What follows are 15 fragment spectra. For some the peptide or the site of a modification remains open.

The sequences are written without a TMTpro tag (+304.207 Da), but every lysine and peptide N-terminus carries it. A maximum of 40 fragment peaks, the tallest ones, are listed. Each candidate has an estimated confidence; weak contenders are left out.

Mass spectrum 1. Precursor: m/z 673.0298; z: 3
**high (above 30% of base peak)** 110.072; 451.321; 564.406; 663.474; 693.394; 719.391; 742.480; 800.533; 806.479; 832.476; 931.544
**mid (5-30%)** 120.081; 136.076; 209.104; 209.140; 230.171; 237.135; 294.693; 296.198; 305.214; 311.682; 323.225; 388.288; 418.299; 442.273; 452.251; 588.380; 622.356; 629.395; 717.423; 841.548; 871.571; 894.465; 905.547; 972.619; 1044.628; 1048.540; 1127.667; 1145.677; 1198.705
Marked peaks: nothing assigned
Assignment: unknown

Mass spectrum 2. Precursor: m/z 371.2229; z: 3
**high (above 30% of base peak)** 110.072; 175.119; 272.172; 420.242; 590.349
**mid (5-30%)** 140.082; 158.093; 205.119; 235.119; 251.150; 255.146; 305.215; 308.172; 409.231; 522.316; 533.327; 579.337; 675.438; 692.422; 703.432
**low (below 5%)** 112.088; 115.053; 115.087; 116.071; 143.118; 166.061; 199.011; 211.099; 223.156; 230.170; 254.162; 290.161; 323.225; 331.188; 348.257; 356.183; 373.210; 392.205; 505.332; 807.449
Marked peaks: 175.119 (y1); 272.172 (y2); 409.231 (y3); 205.119 (y3++); 522.316 (y4); 579.337 (y5); 692.422 (y6); 420.242 (b1); 533.327 (b2); 590.349 (b3); 703.432 (b4); 158.093 (y1-NH3); 254.162 (y2-H2O); 255.146 (y2-NH3); 392.205 (y3-NH3); 505.332 (a2); 675.438 (a4); 223.156 (internal LH-CO); 235.119 (internal HP); 251.150 (internal LH); 308.172 (internal GLH); 110.072 (immonium H); 112.088 (immonium R-NH3); 305.215 (whole tag)
Assignment: DLGLHPR
P(correct): 90%
Modifications: only the fixed ones
Share of listed intensity explained: 91%
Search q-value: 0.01
Protein: Disco-interacting protein 2 homolog C (DIP2C, Q9Y2E4)

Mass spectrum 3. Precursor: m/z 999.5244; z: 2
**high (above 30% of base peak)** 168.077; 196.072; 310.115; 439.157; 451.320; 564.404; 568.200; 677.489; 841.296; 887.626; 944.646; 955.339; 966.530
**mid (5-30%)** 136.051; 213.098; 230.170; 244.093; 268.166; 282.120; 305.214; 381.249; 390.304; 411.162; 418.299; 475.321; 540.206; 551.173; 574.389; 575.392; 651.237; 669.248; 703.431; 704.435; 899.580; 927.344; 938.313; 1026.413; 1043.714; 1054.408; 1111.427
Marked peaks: nothing assigned
Assignment: no peptide assigned

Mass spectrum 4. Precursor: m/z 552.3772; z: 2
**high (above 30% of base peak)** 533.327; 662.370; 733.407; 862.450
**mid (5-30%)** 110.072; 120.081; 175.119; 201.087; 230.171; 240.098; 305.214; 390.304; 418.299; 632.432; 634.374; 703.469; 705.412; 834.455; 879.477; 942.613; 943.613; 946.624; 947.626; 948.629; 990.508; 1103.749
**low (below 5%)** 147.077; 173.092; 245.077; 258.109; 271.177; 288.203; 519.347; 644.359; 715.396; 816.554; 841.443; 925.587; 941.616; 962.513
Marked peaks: 175.119 (y1); 288.203 (y2); 418.299 (b1); 519.347 (b2); 632.432 (b3); 703.469 (b4); 816.554 (b5); 271.177 (y2-NH3); 390.304 (a1); 1103.749 (parent); 305.214 (whole tag)
Assignment: LTIAILR
P(correct): 40%
Next best: LTLALLR (prob. 40%)

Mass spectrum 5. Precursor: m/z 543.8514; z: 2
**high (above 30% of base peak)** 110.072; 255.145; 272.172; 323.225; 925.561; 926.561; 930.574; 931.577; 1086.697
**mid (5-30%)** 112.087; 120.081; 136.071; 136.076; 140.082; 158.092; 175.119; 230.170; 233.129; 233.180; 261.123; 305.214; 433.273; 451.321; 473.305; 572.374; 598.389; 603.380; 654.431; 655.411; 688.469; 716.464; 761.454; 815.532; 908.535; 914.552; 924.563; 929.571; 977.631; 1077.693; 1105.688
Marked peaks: 175.119 (y1); 272.172 (y2); 654.431 (y6); 433.273 (b1); 603.380 (b3); 716.464 (b4); 815.532 (b5); 158.092 (y1-NH3); 255.145 (y2-NH3); 688.469 (a4); 1086.697 (parent); 112.087 (immonium R-NH3); 305.214 (whole tag)
Assignment: QLGLVPR
P(correct): 75%

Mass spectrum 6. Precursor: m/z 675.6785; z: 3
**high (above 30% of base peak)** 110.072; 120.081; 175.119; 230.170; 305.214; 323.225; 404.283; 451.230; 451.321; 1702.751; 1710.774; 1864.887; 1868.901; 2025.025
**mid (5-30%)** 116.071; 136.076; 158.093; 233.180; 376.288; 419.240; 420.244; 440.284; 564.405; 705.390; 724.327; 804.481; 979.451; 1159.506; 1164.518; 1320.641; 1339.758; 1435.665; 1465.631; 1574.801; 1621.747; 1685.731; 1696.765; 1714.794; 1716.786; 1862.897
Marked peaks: nothing assigned
Assignment: no confident match

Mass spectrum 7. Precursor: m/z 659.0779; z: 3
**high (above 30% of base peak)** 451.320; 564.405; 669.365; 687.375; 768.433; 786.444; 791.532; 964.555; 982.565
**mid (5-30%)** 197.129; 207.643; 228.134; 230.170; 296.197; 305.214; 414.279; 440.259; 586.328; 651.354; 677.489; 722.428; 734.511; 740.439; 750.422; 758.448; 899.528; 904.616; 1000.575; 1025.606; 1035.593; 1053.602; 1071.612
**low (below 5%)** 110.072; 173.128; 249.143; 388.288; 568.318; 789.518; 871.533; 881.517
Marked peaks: nothing assigned
Assignment: unassigned

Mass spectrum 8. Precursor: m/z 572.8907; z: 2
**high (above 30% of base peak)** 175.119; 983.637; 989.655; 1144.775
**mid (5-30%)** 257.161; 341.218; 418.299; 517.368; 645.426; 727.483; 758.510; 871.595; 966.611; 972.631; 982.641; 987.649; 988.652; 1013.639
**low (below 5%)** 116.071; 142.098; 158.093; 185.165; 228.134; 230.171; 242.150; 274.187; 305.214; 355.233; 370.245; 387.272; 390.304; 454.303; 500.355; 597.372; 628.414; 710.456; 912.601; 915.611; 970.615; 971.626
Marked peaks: 175.119 (y1); 274.187 (y2); 387.272 (y3); 500.355 (y4); 628.414 (y5); 727.483 (y6); 418.299 (b1); 517.368 (b2); 645.426 (b3); 758.510 (b4); 871.595 (b5); 158.093 (y1-NH3); 257.161 (y2-NH3); 370.245 (y3-NH3); 710.456 (y6-NH3); 390.304 (a1); 1144.775 (parent); 341.218 (internal VQL); 355.233 (internal QLL); 454.303 (internal VQLL); 305.214 (whole tag)
Assignment: LVQLLVR
P(correct): 95%
Modifications: only the fixed ones
Share of listed intensity explained: 42%
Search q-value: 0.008

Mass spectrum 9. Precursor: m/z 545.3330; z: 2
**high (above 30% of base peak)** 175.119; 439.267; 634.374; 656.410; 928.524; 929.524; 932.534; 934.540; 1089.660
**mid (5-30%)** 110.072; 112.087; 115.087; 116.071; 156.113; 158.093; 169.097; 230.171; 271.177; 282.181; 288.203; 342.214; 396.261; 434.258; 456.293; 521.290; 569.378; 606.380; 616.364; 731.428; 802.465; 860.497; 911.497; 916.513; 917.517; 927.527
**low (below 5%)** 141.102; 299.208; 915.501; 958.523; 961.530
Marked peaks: 175.119 (y1); 288.203 (y2); 456.293 (y4); 569.378 (y5); 656.410 (y6); 434.258 (b1); 521.290 (b2); 634.374 (b3); 731.428 (b4); 802.465 (b5); 158.093 (y1-NH3); 271.177 (y2-NH3); 342.214 (y3-NH3); 439.267 (y4-NH3); 616.364 (b3-H2O); 606.380 (a3); 1089.660 (parent); 282.181 (internal LPA); 112.087 (immonium R-NH3)
Assignment: ESLPALR
P(correct): 90%
Modifications: only the fixed ones
Share of listed intensity explained: 48%
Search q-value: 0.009
Protein: Dynamin-2 (DNM2, P50570)

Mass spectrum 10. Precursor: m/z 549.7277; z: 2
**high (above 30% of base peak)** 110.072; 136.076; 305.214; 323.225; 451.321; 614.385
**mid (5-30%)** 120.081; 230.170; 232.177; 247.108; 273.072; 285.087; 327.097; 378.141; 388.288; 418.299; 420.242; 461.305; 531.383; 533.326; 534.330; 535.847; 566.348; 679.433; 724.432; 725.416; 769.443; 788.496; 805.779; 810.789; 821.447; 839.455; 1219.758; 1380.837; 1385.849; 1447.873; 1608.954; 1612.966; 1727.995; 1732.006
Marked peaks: nothing assigned
Assignment: unassigned

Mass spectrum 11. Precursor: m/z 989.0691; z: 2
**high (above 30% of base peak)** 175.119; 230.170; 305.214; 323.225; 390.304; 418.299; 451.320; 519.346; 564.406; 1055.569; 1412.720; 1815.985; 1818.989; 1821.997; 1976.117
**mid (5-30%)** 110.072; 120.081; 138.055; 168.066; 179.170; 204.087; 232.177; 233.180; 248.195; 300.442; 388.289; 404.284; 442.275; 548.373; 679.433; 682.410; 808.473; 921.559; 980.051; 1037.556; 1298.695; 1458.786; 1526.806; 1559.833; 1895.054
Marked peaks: nothing assigned
Assignment: no peptide assigned

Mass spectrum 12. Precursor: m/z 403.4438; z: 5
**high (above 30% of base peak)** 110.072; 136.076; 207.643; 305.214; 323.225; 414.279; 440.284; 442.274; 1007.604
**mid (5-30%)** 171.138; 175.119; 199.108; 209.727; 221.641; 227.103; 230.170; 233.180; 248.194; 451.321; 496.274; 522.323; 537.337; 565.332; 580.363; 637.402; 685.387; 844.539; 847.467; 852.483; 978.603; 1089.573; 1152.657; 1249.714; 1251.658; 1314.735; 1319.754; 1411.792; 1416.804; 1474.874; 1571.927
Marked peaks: nothing assigned
Assignment: no confident match

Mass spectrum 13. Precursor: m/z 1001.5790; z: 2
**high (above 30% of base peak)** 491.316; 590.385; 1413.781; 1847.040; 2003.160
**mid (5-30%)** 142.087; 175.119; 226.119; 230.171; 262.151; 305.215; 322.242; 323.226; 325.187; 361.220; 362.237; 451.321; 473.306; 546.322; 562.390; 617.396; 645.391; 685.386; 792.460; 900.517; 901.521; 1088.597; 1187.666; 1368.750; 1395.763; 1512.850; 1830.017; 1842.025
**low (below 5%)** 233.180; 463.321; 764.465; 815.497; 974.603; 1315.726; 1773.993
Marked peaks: nothing assigned
Assignment: none found

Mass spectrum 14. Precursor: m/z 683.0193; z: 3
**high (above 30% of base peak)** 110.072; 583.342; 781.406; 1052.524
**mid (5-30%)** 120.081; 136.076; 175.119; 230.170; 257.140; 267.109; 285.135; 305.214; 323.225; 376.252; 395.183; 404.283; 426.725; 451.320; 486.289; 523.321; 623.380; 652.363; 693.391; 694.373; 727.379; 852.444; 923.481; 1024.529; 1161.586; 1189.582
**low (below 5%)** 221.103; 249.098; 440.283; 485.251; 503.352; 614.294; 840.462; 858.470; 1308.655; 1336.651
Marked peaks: nothing assigned
Assignment: no peptide assigned

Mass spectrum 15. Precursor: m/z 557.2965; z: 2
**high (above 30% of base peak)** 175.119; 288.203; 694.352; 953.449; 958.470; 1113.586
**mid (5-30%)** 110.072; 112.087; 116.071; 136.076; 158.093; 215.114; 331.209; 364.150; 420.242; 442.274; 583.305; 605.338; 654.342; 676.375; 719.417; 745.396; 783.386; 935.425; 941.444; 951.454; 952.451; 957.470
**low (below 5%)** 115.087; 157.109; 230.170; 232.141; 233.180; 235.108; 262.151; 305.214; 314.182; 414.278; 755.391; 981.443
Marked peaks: 175.119 (y1); 232.141 (y2); 331.209 (y3); 694.352 (y6); 420.242 (b1); 583.305 (b2); 654.342 (b3); 783.386 (b4); 157.109 (y1-H2O); 158.093 (y1-NH3); 215.114 (y2-NH3); 314.182 (y3-NH3); 755.391 (a4); 1113.586 (parent); 235.108 (internal YA); 364.150 (internal YAE); 112.087 (immonium R-NH3); 136.076 (immonium Y); 305.214 (whole tag)
Assignment: DYAEVGR
P(correct): 85%
Modifications: only the fixed ones
Share of listed intensity explained: 52%
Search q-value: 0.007
Protein: Haptoglobin (HP, P00738)

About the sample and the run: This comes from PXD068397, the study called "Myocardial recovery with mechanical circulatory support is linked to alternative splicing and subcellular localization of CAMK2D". The origin of the sample is Homo sapiens. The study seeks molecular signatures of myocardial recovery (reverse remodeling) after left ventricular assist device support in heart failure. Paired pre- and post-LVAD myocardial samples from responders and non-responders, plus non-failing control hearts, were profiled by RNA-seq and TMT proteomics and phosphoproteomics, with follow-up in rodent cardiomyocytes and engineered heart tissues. Proteins were digested with trypsin. Instrument: Q Exactive HF-X. Fragments with a clear isotope pattern were recalculated as singly charged ions.